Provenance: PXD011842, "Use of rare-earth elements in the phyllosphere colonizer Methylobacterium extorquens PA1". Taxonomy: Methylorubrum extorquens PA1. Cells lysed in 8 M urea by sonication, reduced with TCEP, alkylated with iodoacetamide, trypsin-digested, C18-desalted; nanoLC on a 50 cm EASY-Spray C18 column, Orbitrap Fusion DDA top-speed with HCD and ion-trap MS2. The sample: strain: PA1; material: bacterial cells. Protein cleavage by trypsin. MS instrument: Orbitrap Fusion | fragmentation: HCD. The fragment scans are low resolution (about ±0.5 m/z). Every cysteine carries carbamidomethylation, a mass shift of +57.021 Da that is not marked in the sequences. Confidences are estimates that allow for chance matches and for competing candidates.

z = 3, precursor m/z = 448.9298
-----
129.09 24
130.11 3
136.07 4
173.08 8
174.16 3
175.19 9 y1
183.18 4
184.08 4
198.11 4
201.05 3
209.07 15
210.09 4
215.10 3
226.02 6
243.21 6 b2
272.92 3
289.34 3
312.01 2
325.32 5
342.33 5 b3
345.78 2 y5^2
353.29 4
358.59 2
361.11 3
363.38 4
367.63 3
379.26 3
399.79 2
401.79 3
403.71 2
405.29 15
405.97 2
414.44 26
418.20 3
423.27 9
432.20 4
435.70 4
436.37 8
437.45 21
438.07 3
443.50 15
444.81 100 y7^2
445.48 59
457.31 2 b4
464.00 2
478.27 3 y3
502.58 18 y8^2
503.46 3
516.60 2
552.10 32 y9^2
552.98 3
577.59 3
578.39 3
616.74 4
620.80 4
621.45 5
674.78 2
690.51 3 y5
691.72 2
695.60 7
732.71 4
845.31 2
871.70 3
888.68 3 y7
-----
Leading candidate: NKVDPTLVFRR (99%)
Formula: C60H101N19O16; Theoretical neutral mass: 1343.7674 Da; Bond coverage: 6 of 10; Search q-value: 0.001; From protein: Succinate dehydrogenase iron-sulfur subunit (sdhB, Q84FZ2); Location: 68-78; Protein's organism: Methylorubrum extorquens; Observed mass: 1343.768 Da